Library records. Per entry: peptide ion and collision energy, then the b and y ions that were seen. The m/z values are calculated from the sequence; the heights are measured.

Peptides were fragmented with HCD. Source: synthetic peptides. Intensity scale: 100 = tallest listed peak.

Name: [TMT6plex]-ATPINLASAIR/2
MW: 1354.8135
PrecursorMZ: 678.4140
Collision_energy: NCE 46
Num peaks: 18
175.12 100 y1
288.20 9 y2
301.21 81 b1
359.24 8 y3
402.26 66 b2
446.27 7 y4
499.31 4 b3
517.31 9 y5
612.39 39 b4
630.39 8 y6
726.43 84 b5
744.44 12 y7
839.52 13 b6
857.52 6 y8
910.56 8 b7
954.57 28 y9
997.59 3 b8
1055.62 4 y10

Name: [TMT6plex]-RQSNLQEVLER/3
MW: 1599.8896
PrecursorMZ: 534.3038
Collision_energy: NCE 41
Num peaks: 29
175.12 100 y1
193.64 9 b1^2
257.67 4 b2^2
301.18 6 b3^2
304.16 15 y2
358.21 34 b4^2
386.27 12 b1
414.75 15 b5^2
417.25 27 y3
478.78 50 b6^2
514.33 1 b2
516.31 40 y4
543.30 90 b7^2
544.29 20 y9^2
592.83 18 b8^2
601.36 5 b3
645.36 43 y5
649.37 4 b9^2
713.90 6 b10^2
715.40 21 b4
773.42 27 y6
828.49 7 b5
886.50 9 y7
956.55 4 b6
1000.54 4 y8
1085.59 9 b7
1087.57 6 y9
1184.66 2 b8
1215.63 2 y10

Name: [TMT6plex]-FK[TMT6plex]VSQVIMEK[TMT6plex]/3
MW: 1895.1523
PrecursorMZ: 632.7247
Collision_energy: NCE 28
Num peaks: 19
367.75 11 b2^2
376.28 39 y1
377.24 7 b1
417.29 18 b3^2
460.80 24 b4^2
505.32 39 y2
524.83 91 b5^2
574.37 100 b6^2
630.91 51 b7^2
636.36 63 y3
696.43 14 b8^2
749.44 59 y4
760.47 13 y9^2
848.51 19 y5
976.57 9 y6
1048.66 8 b5
1063.60 16 y7
1147.72 8 b6
1260.81 5 b7

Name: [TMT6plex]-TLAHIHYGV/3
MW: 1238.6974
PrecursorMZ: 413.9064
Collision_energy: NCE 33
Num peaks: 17
118.09 22 y1
175.11 26 y2
326.70 76 b4^2
331.22 27 b1
338.17 7 y3
363.19 6 y6^2
383.24 18 b5^2
444.30 51 b2
451.77 72 b6^2
475.23 12 y4
515.34 91 b3
533.31 5 b7^2
561.82 11 b8^2
588.31 6 y5
652.40 100 b4
725.37 4 y6
765.48 73 b5

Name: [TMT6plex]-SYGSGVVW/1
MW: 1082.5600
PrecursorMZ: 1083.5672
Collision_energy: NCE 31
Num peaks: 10
205.10 1 y1
304.17 2 y2
317.20 17 b1
480.27 18 b2
537.29 16 b3
624.32 19 b4
681.34 64 b5
767.37 1 y7
780.41 100 b6
879.48 59 b7

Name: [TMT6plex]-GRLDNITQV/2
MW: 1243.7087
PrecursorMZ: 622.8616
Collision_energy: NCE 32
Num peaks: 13
118.09 1 y1
246.14 14 y2
336.21 66 b4^2
347.19 12 y3
393.23 22 b5^2
443.29 3 b2
449.77 18 b6^2
500.29 41 b7^2
564.32 100 b8^2
671.40 21 b4
785.45 7 b5
898.53 11 b6
999.58 12 b7

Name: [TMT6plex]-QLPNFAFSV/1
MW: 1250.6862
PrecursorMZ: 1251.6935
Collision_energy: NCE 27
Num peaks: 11
358.23 34 b1
471.31 100 b2
568.37 3 b3
570.29 1 y5
682.41 13 b4
781.39 30 y7
829.48 30 b5
894.47 15 y8
900.51 45 b6
1047.58 36 b7
1134.61 19 b8

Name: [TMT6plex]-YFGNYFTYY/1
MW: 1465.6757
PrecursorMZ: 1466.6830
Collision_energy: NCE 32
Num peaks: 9
345.14 3 y2
393.23 49 b1
540.30 33 b2
597.32 24 b3
711.37 100 b4
874.43 88 b5
1021.50 69 b6
1122.55 43 b7
1285.61 14 b8

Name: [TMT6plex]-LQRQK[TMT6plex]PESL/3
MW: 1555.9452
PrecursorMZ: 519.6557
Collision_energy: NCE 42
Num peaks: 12
132.10 36 y1
219.13 67 y2
314.21 70 b3^2
343.25 100 b1
378.24 24 b4^2
445.23 73 y4
471.31 70 b2
607.86 45 y8^2
627.41 33 b3
755.47 61 b4
802.49 27 y5
930.55 15 y6

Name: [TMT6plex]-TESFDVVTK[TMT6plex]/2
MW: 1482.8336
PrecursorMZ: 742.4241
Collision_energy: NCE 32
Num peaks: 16
331.22 20 b1
376.28 34 y1
460.26 34 b2
477.32 50 y2
547.29 18 b3
576.39 33 y3
675.46 55 y4
694.36 12 b4
790.49 17 y5
809.39 100 b5
908.46 38 b6
937.56 11 y6
1007.52 36 b7
1024.59 23 y7
1108.57 10 b8
1153.63 14 y8

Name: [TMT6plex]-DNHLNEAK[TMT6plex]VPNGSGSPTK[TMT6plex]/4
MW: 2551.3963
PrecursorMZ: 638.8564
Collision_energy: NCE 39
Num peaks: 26
287.69 38 y3^2
298.65 63 b3^2
345.20 56 b1
355.20 18 b4^2
376.28 87 y1
412.22 39 b5^2
459.24 60 b2
460.93 43 b8^3
476.74 12 b6^2
477.32 68 y2
493.95 10 b9^3
512.26 7 b7^2
574.38 100 y3
596.30 79 b3
631.34 7 b14^3
661.41 8 y4
690.89 44 b8^2
709.38 15 b4
718.43 23 y5
740.42 31 b9^2
805.46 10 y6
862.48 14 y7
865.50 8 y13^2
952.47 10 b6
976.53 10 y8
1073.58 21 y9

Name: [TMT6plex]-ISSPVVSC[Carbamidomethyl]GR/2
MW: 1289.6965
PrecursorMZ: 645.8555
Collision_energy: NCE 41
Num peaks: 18
175.12 53 y1
232.14 20 y2
343.25 62 b1
387.70 1 y7^2
392.17 13 y3
430.29 46 b2
479.20 24 y4
517.32 87 b3
578.27 17 y5
614.37 6 b4
677.34 8 y6
713.44 100 b5
774.39 55 y7
812.51 28 b6
861.42 27 y8
899.54 11 b7
948.46 99 y9
1059.57 2 b8

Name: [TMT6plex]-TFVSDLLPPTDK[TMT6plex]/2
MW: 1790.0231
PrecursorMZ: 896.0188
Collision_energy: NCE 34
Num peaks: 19
331.22 9 b1
376.28 33 y1
478.29 12 b2
491.30 4 y2
577.35 13 b3
592.35 3 y3
664.39 5 b4
689.40 10 y4
779.41 38 b5
786.46 100 y5
892.50 35 b6
899.54 9 y6
1005.58 46 b7
1012.62 7 y7
1102.63 1 b8
1127.65 3 y8
1214.68 5 y9
1313.75 1 y10
1415.76 2 b11